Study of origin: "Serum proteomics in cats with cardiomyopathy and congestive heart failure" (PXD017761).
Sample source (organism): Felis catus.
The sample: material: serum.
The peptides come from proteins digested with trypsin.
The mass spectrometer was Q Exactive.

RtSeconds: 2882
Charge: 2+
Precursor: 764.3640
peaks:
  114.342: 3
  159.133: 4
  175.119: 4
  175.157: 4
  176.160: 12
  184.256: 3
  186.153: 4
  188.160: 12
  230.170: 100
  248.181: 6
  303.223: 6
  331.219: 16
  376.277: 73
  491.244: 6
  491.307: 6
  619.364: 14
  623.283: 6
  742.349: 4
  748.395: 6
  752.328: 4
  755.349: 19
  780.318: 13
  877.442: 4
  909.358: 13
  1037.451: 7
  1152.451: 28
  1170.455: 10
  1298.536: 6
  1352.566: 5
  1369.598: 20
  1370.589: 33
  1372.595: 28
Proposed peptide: (+229.16)-TC(+57.02)C(+57.02)EEQDK(+229.16)
Chance of being right: 0.99
Bond coverage: 7 of 7; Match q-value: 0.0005; Protein: Albumin domain-containing protein (AFM, A0ABI7XFI2); Residues: 191-198; Residues whose order the peaks leave open: none
Fragment ions: 376.277 -> y1, 491.307 -> y2, 619.364 -> y3, 748.395 -> y4, 877.442 -> y5, 331.219 -> b1, 491.244 -> b2, 780.318 -> b4, 909.358 -> b5, 1152.451 -> b7, 303.223 -> a1, 623.283 -> a3, 752.328 -> a4, 755.349 -> prec-H2O 2+, 230.170 -> cleaved tag